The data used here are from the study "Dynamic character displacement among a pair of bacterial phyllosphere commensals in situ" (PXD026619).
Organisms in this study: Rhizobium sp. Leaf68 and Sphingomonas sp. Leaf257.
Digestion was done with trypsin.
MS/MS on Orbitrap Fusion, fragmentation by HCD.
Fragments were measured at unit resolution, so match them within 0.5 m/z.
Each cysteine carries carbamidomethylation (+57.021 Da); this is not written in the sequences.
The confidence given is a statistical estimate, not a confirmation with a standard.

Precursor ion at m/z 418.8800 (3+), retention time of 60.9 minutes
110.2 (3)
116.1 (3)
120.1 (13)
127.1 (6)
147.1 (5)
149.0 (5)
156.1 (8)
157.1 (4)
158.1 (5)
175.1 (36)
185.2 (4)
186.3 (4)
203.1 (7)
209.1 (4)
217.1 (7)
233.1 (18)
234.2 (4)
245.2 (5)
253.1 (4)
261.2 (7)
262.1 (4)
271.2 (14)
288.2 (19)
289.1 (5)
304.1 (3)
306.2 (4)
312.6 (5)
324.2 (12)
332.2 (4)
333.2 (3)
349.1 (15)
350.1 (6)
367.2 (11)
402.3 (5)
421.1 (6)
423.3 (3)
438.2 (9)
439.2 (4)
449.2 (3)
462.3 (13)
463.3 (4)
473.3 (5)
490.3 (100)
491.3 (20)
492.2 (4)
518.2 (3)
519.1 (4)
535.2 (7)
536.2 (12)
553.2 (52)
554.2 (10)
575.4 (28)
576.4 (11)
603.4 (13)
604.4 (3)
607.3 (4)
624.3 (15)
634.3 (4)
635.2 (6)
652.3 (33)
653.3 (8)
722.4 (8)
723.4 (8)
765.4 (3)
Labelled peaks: {"y(1) +R": 175.1, "y(2) +I": 288.2, "y(4) +AM": 490.3, "y(5) +L": 603.4, "b(3) +NDH": 367.2, "b(4) +A": 438.2, "b(5) +D": 553.2, "b(6) +V": 652.3, "b(7) +L": 765.4, "y(2)-NH3": 271.2, "y(3)-NH3": 402.3, "y(4)-NH3": 473.3, "b(3)-H2O": 349.1, "b(4)-NH3": 421.1, "b(5)-H2O": 535.2, "b(5)-NH3": 536.2, "b(6)-H2O": 634.3, "y(4) M+1": 491.3, "b(5) M+1": 554.2, "y(5) M+1": 604.4, "b(6) M+1": 653.3}
Possible sequences:
- NDHADVLAMIR	0.99
Modifications: none
Molecular formula: C52H87N17O17S
Theoretical neutral mass: 1253.6187 Da
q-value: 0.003
Protein: ATP synthase subunit alpha (atpA, A0A147HS48)
Residues: 474-484
Neutral mass: 1253.618 Da
Stretches of unproven order: N1-H3, A8-M9